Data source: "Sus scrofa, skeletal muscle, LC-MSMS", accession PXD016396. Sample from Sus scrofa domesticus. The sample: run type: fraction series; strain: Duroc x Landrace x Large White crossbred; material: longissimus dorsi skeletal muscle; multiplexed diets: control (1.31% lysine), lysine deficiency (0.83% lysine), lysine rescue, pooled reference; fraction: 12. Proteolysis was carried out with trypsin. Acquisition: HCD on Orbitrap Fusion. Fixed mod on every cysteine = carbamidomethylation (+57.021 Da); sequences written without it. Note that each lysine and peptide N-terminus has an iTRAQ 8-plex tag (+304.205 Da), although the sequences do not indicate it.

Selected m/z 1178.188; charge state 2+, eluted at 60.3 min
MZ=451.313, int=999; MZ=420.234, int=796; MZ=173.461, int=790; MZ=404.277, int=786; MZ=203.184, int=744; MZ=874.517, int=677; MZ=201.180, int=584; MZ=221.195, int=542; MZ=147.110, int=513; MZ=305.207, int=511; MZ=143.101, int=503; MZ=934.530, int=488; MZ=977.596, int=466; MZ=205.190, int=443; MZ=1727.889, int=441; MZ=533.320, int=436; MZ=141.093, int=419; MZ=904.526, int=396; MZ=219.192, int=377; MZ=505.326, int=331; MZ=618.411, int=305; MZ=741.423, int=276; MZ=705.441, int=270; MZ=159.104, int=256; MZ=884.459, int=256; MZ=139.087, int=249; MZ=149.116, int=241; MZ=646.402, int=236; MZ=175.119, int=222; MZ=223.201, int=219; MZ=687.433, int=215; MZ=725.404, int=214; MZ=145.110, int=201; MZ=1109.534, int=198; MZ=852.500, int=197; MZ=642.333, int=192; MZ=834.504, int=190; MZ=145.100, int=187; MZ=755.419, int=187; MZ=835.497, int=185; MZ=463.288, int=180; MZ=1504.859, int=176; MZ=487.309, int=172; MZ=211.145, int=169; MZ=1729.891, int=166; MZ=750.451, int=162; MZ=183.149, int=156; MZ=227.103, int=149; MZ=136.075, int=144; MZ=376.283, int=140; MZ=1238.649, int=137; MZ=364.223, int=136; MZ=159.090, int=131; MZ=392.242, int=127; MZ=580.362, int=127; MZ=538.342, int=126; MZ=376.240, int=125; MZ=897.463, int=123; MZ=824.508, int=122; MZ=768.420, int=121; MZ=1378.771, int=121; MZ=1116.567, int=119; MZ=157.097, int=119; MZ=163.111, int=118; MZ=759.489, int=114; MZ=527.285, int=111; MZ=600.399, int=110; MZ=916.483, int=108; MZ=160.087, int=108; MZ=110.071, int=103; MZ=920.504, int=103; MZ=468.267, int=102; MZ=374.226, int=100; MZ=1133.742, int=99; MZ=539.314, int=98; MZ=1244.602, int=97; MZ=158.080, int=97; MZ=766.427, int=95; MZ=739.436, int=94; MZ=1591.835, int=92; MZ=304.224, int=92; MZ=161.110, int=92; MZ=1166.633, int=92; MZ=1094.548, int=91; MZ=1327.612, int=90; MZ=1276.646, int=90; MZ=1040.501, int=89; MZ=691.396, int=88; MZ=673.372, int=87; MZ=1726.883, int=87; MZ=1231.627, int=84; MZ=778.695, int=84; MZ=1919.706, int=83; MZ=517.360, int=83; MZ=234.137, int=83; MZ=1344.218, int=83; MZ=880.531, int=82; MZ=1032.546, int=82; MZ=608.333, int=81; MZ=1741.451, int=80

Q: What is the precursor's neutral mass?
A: Using (m/z − 1.00728) × 2, the mass is 2354.361 Da.

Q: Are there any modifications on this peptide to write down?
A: Nope.

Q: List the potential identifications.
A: VTLSFPSTLQPGTGTLK, 99%

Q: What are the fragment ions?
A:
* 451.313 = y1
* 404.277 = b1
* 977.596 = y7
* 505.326 = b2
* 618.411 = b3
* 705.441 = b4
* 687.433 = b4-H2O
* 852.500 = b5
* 834.504 = b5-H2O
* 487.309 = b2-H2O
* 376.283 = a1
* 824.508 = a5
* 1378.771 = b10
* 600.399 = b3-H2O
* 880.531 = y6

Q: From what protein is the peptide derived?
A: Aminopeptidase (NPEPPS, A0A8D1IV89), residues 154 to 170; the same sequence is also encoded elsewhere (other genes: 3).

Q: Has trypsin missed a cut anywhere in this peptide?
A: Missed cleavages: none.

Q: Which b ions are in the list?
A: b1, b2, b3, b4, b5 and b10.

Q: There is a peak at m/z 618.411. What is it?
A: The ion observed at m/z 618.411 is b3. It represents the first 3 residues (VTL), charge 1+.